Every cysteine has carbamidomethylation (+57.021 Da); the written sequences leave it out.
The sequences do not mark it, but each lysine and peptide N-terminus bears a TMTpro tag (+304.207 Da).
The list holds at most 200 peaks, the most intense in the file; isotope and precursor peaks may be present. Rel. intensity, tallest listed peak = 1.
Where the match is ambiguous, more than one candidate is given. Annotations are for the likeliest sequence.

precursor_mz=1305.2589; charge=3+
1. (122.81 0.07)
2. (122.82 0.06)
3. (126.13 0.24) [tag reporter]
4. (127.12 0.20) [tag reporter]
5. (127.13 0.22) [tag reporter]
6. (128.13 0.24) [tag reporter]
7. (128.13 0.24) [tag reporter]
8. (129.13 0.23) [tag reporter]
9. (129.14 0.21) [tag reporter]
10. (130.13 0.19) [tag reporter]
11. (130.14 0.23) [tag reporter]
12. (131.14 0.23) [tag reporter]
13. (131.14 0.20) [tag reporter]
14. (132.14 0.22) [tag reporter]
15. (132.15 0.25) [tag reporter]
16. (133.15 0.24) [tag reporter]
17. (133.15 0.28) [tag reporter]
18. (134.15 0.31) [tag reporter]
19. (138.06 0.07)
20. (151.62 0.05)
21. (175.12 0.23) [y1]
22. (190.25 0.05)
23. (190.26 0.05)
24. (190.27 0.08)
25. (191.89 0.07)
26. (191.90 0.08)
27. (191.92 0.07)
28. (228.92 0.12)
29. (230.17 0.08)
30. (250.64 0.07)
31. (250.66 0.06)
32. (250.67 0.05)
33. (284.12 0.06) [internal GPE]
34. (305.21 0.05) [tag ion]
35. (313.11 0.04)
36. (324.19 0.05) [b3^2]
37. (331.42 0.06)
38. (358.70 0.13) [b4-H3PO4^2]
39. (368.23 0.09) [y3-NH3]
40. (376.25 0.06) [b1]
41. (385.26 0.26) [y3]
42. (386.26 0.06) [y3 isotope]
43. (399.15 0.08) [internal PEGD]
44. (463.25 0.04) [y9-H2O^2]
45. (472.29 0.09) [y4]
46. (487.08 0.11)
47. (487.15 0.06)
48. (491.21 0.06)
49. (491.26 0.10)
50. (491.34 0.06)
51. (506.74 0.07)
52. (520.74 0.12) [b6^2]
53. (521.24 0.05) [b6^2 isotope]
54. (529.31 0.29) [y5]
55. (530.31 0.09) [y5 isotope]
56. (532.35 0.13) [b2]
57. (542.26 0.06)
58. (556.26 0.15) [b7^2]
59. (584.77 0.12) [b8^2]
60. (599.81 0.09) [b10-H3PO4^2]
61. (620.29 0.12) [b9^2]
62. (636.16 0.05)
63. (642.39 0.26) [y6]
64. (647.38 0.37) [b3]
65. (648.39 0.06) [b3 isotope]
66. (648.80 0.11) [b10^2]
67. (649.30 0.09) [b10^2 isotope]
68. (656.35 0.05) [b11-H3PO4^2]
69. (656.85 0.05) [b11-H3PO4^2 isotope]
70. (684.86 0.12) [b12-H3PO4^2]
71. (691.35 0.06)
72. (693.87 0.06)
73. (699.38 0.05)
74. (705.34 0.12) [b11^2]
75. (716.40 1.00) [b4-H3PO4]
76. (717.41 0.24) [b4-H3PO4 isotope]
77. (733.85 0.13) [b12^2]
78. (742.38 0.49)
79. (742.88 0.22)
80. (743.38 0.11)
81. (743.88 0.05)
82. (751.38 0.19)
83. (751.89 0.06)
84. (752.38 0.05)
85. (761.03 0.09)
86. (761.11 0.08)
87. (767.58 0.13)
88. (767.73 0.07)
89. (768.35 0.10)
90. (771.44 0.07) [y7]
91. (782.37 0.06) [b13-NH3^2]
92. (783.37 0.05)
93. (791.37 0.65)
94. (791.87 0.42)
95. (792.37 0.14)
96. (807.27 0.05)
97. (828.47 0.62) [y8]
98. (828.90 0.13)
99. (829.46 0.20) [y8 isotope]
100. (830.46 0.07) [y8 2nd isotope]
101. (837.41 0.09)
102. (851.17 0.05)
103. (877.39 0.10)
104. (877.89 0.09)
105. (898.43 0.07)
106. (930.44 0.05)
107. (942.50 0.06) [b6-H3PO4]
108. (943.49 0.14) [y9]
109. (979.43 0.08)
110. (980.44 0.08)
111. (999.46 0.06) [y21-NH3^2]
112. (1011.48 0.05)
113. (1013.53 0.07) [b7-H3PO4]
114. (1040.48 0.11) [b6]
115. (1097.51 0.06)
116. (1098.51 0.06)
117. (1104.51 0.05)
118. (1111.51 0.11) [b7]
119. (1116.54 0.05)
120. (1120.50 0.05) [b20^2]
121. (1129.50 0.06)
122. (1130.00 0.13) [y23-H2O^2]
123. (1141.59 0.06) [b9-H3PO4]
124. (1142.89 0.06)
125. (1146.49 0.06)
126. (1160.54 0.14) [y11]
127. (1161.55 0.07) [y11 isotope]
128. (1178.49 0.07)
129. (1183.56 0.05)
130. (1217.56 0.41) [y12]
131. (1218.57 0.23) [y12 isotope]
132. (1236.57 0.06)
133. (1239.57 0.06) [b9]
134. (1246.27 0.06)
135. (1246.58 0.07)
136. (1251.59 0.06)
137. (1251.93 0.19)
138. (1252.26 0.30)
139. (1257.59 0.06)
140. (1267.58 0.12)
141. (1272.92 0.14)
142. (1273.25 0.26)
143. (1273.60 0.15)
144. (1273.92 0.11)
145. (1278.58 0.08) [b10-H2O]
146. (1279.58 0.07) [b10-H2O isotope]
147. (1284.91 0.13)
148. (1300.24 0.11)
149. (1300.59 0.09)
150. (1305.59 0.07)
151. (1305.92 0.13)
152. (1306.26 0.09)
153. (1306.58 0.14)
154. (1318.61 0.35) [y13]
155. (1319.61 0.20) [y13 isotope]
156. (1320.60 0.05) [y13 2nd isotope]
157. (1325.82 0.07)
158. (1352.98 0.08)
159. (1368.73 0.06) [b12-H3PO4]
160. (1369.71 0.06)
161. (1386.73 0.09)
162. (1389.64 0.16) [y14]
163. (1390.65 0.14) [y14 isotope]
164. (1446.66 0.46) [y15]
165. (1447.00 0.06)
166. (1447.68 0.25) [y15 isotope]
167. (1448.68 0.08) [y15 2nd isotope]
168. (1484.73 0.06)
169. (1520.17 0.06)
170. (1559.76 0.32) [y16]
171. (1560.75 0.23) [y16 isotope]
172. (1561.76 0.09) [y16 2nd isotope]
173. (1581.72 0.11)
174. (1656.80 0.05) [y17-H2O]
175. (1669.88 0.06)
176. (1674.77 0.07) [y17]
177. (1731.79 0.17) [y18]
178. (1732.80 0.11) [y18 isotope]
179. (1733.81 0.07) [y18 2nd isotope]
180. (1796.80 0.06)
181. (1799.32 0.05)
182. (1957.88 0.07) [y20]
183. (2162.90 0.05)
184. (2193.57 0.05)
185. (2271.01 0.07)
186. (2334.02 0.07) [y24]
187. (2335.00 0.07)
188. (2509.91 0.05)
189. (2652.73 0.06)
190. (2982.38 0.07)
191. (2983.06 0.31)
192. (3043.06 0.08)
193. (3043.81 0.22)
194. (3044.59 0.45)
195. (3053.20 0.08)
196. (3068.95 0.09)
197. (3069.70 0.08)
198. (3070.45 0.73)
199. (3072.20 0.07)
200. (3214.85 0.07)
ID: ARDS(ph)PEAGAGLGNGDM(ox)GPEGDLGATGGCDGELGSPLR 99%
Explained intensity: 55% | Bond coverage: 28 of 36 | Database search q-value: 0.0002 | Protein: PH and SEC7 domain-containing protein 2 (Psd2, Q6P1I6) | Protein positions: 185-221 | Observed mass: 3912.755 Da | Stretches of unproven order: S4-E6, G14-G17, P18-E19, G27-C28, P35-L36

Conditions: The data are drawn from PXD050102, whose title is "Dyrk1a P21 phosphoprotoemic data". Organism of origin: Mus musculus. Sample details: material: whole brain; time: postnatal day 21; extract: phosphopeptide immunoaffinity enrichment. The proteins were cleaved with trypsin. Instrument: Orbitrap Fusion (fragmentation by HCD).